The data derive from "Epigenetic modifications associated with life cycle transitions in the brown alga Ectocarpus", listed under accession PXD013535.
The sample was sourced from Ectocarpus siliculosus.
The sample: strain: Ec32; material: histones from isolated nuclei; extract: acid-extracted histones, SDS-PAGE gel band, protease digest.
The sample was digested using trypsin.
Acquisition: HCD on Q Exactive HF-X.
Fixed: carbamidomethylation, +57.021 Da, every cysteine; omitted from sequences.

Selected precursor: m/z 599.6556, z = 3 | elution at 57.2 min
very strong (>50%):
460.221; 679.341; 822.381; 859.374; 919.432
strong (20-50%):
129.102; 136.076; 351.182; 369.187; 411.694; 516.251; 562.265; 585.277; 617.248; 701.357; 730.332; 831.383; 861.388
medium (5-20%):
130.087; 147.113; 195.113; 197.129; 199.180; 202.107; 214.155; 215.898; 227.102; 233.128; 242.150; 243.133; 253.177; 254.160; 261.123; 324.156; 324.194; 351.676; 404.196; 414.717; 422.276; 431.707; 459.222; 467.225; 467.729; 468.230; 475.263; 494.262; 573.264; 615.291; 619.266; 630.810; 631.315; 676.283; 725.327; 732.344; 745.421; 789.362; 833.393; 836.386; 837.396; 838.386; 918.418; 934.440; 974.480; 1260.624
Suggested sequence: QIVVPPELGYPEGDRK (confidence 0.90)
Elemental formula: C81H129N21O25
Intensity explained: 25%
Bond coverage: 6 of 15
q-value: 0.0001
Protein: peptidylprolyl isomerase (Esi_0176_0065, D8LGT5)
Location: 216-231
Measured neutral mass: 1795.945 Da
Peak assignments:
m/z 147.113: y(1)+
m/z 475.263: y(4)+
m/z 701.357: y(6)+
m/z 351.182: y(6)++
m/z 1260.624: y(11)+
m/z 630.810: y(11)++
m/z 679.341: y(12)++
m/z 242.150: b(2)+
m/z 129.102: y(1)-H2O+
m/z 130.087: y(1)-NH3+
m/z 324.194: b(3)-NH3+
m/z 422.276: b(4)-H2O+
m/z 745.421: b(7)-H2O+
m/z 214.155: a(2)+
m/z 324.156: int(PPE)
m/z 494.262: int(PPELG)
m/z 136.076: imm Y
m/z 631.315: y(11)++ M+1